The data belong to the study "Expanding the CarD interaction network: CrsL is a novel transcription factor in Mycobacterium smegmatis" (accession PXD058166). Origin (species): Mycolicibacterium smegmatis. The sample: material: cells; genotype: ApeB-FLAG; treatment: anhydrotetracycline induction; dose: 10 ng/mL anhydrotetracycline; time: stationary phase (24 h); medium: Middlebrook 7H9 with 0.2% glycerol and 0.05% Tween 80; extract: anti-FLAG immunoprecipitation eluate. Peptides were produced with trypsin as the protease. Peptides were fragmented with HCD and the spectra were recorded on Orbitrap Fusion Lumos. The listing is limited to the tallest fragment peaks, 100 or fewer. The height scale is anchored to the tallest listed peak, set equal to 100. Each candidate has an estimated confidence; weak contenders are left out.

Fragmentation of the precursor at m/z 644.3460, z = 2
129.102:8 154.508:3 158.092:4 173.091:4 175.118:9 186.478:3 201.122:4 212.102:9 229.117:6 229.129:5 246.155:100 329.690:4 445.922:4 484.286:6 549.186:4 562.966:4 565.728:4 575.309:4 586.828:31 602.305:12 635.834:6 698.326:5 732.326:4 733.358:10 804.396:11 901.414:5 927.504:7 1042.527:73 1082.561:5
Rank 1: DIVRAPAGFDAR
Reliability: confident, 99%
Modified residues: none
Molecular formula: C56H90N18O17
Calculated monoisotopic mass: 1286.6731 Da
Precursor error: +3.3 ppm
Intensity explained: 77%
Bonds covered: 7 of 11
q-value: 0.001
Protein's organism: Mycolicibacterium smegmatis
Order not fixed by the main ion series: V3-R4, P6-F9
Ion assignments: y1+ 175.118; y2+ 246.155; y7+ 733.358; y8+ 804.396; y11++ 586.828; b2+ 229.117; b4+ 484.286; b9+ 927.504; b10+ 1042.527; y1-NH3+ 158.092; y2-NH3+ 229.129; a2+ 201.122; precursor-NH3++ 635.834